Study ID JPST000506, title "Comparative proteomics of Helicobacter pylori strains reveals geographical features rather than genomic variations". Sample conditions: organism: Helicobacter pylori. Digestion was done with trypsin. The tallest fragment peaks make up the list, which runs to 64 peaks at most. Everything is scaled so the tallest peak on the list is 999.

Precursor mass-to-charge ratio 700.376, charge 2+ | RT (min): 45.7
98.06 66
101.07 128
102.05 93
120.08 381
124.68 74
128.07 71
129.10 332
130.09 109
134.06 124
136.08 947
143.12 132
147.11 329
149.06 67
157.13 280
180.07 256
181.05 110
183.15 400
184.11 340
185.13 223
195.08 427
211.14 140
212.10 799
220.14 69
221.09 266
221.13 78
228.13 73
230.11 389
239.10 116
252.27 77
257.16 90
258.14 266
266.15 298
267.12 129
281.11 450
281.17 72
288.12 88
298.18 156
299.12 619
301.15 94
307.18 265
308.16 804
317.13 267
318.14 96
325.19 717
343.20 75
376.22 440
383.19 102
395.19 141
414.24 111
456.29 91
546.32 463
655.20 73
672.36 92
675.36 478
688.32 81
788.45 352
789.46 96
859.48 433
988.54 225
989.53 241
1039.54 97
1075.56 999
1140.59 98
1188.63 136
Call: NPLSEALEGLTQK
Confidence: 99%
Modified residues: none
Calculated mass: 1398.7355 Da
Intensity explained: 63%
Bonds covered: 9 of 12
Observed mass: 1398.737 Da
Order taken from the database: N1-P2, G9-L10, T11-Q12
Peak identities: {"101.07": "imm. Q", "102.05": "imm. E", "129.10": "y1-H2O", "130.09": "y1-NH3", "147.11": "y1", "157.13": "int AL-CO", "183.15": "int PL-CO", "184.11": "a2", "185.13": "int AL", "195.08": "b2-NH3", "211.14": "int PL", "212.10": "b2", "230.11": "int TQ", "257.16": "y2-H2O", "258.14": "y2-NH3", "288.12": "int SEA", "298.18": "int PLS", "307.18": "b3-H2O", "308.16": "b3-NH3", "325.19": "b3", "343.20": "int LTQ", "376.22": "y3", "395.19": "b4-NH3", "546.32": "y5", "675.36": "y6", "788.45": "y7", "859.48": "y8", "988.54": "y9", "1075.56": "y10", "1188.63": "y11"}